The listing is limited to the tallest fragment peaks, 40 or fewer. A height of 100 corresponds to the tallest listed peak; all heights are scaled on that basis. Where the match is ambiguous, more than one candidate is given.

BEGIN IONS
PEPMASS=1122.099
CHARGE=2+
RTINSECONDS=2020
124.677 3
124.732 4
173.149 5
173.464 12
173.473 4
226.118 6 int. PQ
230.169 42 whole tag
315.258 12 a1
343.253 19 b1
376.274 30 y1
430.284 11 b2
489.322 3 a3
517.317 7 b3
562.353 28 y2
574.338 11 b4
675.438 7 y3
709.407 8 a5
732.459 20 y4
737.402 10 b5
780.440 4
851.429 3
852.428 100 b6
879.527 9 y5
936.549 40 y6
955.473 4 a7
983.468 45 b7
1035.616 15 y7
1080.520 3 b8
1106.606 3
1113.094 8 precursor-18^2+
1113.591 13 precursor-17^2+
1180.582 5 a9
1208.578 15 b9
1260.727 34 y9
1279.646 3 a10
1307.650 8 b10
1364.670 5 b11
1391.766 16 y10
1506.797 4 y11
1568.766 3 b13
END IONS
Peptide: (+229.16)-LSSGYDMPQVGFGLWK(+229.16)
Probability correct: 99%
Other contenders: none
Elemental formula: C99[13C]8H161N21[15N]2O27S; Cleavages seen: 15 of 15; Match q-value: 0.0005; Protein: NAD(P)H-dependent D-xylose reductase-like protein (CTHT_0056950, G0SCE7); Organism: Chaetomium thermophilum; Observed mass: 2242.183 Da; Order taken from the database: none

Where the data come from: The origin of the sample is Thermochaetoides thermophila. The proteins underwent trypsin digestion. The mass spectrometer used was Q Exactive Plus, with HCD as the fragmentation method.